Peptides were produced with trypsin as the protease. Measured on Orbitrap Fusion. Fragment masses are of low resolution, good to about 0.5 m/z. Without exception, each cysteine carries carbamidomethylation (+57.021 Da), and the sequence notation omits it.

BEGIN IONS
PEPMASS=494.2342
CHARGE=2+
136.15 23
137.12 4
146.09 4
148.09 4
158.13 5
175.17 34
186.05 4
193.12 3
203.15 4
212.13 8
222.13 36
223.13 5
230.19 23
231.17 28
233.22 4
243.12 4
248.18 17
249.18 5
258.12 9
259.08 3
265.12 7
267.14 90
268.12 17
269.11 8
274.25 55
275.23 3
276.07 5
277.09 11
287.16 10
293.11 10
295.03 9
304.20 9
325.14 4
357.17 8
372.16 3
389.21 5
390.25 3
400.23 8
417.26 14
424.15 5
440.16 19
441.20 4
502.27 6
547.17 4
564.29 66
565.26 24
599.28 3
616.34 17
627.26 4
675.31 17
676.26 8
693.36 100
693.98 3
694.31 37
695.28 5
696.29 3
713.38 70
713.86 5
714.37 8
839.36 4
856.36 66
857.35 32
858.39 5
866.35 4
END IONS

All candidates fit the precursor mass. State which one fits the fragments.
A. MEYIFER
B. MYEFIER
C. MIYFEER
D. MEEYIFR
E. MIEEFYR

B (MYEFIER). Matching the b and y ions to the spectrum gives 5 for A, 8 for B, 4 for C, 3 for D and 3 for E.

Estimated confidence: high
Assignments:
693.36 → y5
267.14 → a2
564.29 → y4
856.36 → y6
175.17 → y1
857.35 → y6 isotope
565.26 → y4 isotope
136.15 → immonium Y
675.31 → y5-H2O
417.26 → y3
277.09 → b2-H2O
287.16 → y2-NH3
304.20 → y2
295.03 → b2
676.26 → y5-H2O isotope
400.23 → y3-NH3
424.15 → b3
158.13 → y1-NH3
839.36 → y6-NH3